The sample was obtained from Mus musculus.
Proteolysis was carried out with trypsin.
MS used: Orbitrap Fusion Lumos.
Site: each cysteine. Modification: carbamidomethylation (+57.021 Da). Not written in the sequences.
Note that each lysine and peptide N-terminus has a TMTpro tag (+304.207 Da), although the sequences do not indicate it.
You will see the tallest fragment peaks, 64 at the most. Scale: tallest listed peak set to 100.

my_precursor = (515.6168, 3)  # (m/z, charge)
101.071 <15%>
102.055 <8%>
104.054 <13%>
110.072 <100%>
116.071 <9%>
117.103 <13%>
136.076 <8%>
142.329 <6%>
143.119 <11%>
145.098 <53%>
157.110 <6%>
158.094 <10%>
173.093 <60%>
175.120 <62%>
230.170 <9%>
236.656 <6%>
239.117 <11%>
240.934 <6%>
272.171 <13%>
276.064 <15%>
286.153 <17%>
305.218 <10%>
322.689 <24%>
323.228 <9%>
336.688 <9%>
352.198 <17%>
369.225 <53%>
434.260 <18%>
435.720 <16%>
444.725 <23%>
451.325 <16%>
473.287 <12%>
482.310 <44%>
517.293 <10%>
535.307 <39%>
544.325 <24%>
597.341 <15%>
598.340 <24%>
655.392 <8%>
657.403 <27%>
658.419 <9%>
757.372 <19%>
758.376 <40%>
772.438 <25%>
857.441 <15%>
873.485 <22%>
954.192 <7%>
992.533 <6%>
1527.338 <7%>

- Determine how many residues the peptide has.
  It has 11 residues.

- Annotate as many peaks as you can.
  101.071 immonium Q, 102.055 immonium E, 110.072 immonium H, 157.110 y1-H2O+, 158.094 y1-NH3+, 175.120 y1+, 239.117 internal-TH, 286.153 y2-NH3+, 305.218 tag ion, 336.688 b3++, 434.260 b1+, 435.720 b5-H2O++, 444.725 b5++, 473.287 y4+, 517.293 b2-H2O+, 535.307 b2+, 544.325 y5+, 657.403 y6+, 772.438 y7+, 873.485 y8+, 992.533 y9-H2O+

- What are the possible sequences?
  ETHTDIAGIQR
How sure: 99%